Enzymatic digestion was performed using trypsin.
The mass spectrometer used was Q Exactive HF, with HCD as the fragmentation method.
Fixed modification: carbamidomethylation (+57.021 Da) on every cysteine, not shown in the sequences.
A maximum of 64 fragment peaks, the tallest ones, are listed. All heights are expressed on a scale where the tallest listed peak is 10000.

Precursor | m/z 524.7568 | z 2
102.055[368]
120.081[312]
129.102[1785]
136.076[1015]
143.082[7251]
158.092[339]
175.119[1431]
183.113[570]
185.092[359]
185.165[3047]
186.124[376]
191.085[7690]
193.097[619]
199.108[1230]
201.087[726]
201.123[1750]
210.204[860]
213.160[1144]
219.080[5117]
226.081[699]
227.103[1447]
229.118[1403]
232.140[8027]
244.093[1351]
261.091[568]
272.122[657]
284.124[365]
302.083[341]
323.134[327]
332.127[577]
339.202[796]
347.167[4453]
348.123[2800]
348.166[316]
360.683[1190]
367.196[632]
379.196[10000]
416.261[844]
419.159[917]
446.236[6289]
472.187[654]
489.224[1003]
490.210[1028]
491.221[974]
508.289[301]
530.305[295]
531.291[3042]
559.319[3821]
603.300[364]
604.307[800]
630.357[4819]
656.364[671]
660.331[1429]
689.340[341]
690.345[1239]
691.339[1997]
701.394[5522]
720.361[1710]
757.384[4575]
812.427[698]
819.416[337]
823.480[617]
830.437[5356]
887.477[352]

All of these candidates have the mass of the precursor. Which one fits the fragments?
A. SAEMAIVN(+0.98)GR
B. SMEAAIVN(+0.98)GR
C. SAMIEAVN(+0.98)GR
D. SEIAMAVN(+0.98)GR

SMEAAIVN(+0.98)GR, option B. Matched b and y fragment ions: 7 for A, 11 for B, 4 for C and 4 for D.

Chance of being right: 0.99
Peak assignments: y1 +R 175.119, y2 +G 232.140, y3 +N(+0.98) 347.167, y4 +V 446.236, y5 +I 559.319, y6 +A 630.357, y7 +A 701.394, y8 +E 830.437, b2 +SM 219.080, b3 +E 348.123, b4 +A 419.159, y1-NH3 158.092, y8-H2O 812.427, b5-H2O 472.187, a2 191.085, int. AA 143.082, int. IV-CO 185.165, int. EA 201.087, int. IV 213.160, int. ME 261.091, int. EAA 272.122, int. MEA 332.127, immonium E 102.055